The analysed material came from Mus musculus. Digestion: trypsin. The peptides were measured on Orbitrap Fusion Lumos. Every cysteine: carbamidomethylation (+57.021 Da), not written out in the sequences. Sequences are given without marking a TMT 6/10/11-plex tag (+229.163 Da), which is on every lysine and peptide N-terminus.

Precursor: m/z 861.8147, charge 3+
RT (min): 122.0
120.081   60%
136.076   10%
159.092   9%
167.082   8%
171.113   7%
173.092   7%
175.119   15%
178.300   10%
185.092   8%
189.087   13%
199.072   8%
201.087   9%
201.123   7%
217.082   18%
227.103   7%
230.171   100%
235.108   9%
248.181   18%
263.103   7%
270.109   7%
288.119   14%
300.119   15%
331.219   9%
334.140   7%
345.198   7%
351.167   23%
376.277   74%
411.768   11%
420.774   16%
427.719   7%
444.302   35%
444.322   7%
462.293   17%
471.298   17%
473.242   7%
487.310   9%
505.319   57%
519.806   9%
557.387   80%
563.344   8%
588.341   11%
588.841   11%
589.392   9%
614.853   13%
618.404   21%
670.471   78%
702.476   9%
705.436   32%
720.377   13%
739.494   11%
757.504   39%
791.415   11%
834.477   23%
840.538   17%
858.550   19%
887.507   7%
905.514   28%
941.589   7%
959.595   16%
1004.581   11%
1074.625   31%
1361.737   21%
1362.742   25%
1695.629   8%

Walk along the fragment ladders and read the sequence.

With a charge of 3+, the precursor at m/z 861.8147 amounts to 2582.422 Da as a neutral molecule.

In the y series, reading runs from the C-terminus and begins at water plus a proton (19.018):
y1 376.277: +357.259 = K(+229.16)
y2 505.319: +129.042 = E
y3 618.404: +113.085 = L/I
y4 705.436: +87.032 = S
y5 834.477: +129.041 = E
y6 905.514: +71.037 = A
y7 1004.581: +99.067 = V
End of the y ladder to MH+: 1578.85 = a stretch of undetermined residues

From a start of one proton (1.007), the b ions read from the N-terminal end:
b1 331.219: +330.212 = T with the terminal +229.16
b2 444.302: +113.083 = L/I
b3 557.387: +113.085 = L/I
b4 670.471: +113.084 = L/I
b5 757.504: +87.033 = S
b6 858.550: +101.046 = T
b7 959.595: +101.045 = T
b8 1074.625: +115.030 = D
b? 1361.737: +287.112 = tentatively T + W, order unknown

Between the cleavages of b 1361.737 and y 1004.581, by the precursor mass: 218.12 = tentatively A + F, order unknown

The steps fix TLLLSTTD[gap 287.112][gap 218.12]VAESLEK, where a mass stands for residues that they leave open. Leu and Ile weigh the same, so both are written L.

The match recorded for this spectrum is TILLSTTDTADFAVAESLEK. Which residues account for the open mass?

- TAD: calculated 287.112, observed 287.112
- FA: calculated 218.106, observed 218.12
Its calculated mass is 2582.410 Da, and the precursor gives 2582.422.

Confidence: 99%
Annotation: 230.17 -> whole tag | 557.39 -> b3 | 670.47 -> b4 | 376.28 -> y1 | 120.08 -> Imm-F | 505.32 -> y2 | 757.50 -> b5 | 444.30 -> b2 | 705.44 -> y4 | 1074.63 -> b8 | 905.51 -> y6 | 1362.74 -> b11 13C | 834.48 -> y5 | 1361.74 -> b11 | 618.40 -> y3 | 858.55 -> b6 | 217.08 -> internal TD | 840.54 -> b6-H2O | 959.60 -> b7 | 288.12 -> internal DTA | 189.09 -> internal ST | 739.49 -> b5-H2O | 1004.58 -> y7 | 201.09 -> internal AE | 235.11 -> internal DF-CO | 487.31 -> y2-H2O | 331.22 -> b1 | 199.07 -> internal TD-H2O | 941.59 -> b7-H2O | 270.11 -> internal DTA-H2O | 201.12 -> internal LS | 334.14 -> internal ADF | 887.51 -> y6-H2O | 173.09 -> internal TA | 263.10 -> internal DF | 171.11 -> internal AV